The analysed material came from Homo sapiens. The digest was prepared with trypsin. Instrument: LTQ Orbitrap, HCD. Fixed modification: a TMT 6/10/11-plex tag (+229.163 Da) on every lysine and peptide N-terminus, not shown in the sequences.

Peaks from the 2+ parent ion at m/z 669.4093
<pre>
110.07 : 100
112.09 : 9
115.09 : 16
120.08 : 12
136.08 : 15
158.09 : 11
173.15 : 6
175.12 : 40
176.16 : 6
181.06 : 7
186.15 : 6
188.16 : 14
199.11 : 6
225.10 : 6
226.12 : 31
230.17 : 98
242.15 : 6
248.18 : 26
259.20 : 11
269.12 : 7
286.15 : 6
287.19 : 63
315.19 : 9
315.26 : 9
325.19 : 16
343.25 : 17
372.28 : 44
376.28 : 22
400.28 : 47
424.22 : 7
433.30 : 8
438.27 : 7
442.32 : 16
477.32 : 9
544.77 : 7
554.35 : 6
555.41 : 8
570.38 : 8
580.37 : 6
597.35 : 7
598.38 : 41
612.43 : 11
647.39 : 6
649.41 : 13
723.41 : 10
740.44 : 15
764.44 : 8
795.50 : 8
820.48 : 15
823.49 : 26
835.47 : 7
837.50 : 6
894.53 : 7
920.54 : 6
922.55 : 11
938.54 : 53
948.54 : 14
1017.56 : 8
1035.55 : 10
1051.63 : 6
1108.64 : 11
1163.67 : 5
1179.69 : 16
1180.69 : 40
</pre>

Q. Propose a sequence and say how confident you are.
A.
1. GLPTPQVLQR (99%)

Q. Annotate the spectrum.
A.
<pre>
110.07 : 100 [?]
112.09 : 9 [imm R-NH3]
115.09 : 16 [?]
120.08 : 12 [?]
136.08 : 15 [?]
158.09 : 11 [y1-NH3]
173.15 : 6 [?]
175.12 : 40 [y1]
176.16 : 6 [?]
181.06 : 7 [?]
186.15 : 6 [?]
188.16 : 14 [?]
199.11 : 6 [?]
225.10 : 6 [?]
226.12 : 31 [?]
230.17 : 98 [whole tag]
242.15 : 6 [?]
248.18 : 26 [?]
259.20 : 11 [a1]
269.12 : 7 [?]
286.15 : 6 [y2-NH3]
287.19 : 63 [b1]
315.19 : 9 [?]
315.26 : 9 [?]
325.19 : 16 [int PQV]
343.25 : 17 [?]
372.28 : 44 [a2]
376.28 : 22 [?]
400.28 : 47 [b2]
424.22 : 7 [int PTPQ]
433.30 : 8 [?]
438.27 : 7 [int PQVL]
442.32 : 16 [?]
477.32 : 9 [?]
544.77 : 7 [?]
554.35 : 6 [?]
555.41 : 8 [?]
570.38 : 8 [a4]
580.37 : 6 [b4-H2O]
597.35 : 7 [?]
598.38 : 41 [b4]
612.43 : 11 [?]
647.39 : 6 [?]
649.41 : 13 [?]
723.41 : 10 [y6-NH3]
740.44 : 15 [y6]
764.44 : 8 [?]
795.50 : 8 [a6]
820.48 : 15 [?]
823.49 : 26 [b6]
835.47 : 7 [?]
837.50 : 6 [?]
894.53 : 7 [?]
920.54 : 6 [y8-H2O]
922.55 : 11 [b7]
938.54 : 53 [y8]
948.54 : 14 [?]
1017.56 : 8 [?]
1035.55 : 10 [?]
1051.63 : 6 [y9]
1108.64 : 11 [?]
1163.67 : 5 [?]
1179.69 : 16 [?]
1180.69 : 40 [?]
</pre>

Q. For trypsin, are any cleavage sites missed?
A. No missed cleavages.